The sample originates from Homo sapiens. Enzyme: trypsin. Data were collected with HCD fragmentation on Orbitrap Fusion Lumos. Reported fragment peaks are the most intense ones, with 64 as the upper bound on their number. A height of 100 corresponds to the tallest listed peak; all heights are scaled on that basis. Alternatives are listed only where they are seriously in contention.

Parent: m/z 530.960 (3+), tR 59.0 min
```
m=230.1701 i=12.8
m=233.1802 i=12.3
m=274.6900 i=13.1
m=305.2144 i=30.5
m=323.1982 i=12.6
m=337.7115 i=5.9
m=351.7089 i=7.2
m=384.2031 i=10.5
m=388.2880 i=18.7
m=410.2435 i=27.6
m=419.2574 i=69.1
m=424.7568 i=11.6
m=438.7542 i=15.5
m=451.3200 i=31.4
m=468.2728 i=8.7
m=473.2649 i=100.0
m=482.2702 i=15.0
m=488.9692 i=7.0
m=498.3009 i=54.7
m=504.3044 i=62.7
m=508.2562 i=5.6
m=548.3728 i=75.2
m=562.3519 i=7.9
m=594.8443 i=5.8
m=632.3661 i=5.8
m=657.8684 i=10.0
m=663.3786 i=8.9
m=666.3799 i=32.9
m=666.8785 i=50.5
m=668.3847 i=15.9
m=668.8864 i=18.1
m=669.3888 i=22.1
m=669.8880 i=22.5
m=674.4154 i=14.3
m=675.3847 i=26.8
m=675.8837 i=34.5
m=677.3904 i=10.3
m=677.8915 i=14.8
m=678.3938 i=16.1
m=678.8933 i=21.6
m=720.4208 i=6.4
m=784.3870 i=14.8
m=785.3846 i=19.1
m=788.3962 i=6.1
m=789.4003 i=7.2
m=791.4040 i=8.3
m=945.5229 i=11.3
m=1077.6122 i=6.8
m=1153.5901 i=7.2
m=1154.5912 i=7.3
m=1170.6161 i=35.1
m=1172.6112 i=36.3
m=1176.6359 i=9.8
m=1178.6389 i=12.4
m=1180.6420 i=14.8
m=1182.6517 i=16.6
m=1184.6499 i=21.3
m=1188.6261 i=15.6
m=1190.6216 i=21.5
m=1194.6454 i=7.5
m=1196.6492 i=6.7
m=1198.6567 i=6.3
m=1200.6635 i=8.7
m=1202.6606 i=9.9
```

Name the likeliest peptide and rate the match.
[TMTpro]-NPFRGS[Phospho]PK[TMTpro] (almost certain)

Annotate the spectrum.
274.6900 y2^2+
305.2144 intact tag
337.7115 y4-98^2+
410.2435 b4^2+
419.2574 b1
438.7542 b5^2+
451.3200 y1
473.2649 b6-98^2+
498.3009 precursor-98^3+
548.3728 y2
663.3786 b3
674.4154 y4-98
945.5229 b6-98
1172.6112 y7